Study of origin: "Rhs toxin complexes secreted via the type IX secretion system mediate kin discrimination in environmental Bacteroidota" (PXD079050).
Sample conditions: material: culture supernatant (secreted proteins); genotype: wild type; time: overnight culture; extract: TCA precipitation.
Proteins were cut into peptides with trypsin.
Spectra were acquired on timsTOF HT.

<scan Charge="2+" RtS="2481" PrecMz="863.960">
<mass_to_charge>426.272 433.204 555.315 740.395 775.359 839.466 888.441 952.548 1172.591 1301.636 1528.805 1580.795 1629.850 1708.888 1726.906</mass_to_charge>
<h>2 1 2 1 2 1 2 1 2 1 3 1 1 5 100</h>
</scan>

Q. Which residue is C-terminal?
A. K, that is, lysine.

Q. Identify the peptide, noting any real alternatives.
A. {"PTKVEGQVINVEGNDK": "99%"}

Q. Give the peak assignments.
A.
433.204  y4
775.359  y7
888.441  y8
1172.591  y11
1301.636  y12
1528.805  y14
1629.850  y15
426.272  b4
555.315  b5
740.395  b7
839.466  b8
952.548  b9
1580.795  b15
1726.906  precursor

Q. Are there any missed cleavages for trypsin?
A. 1, on the C-terminal side of K3.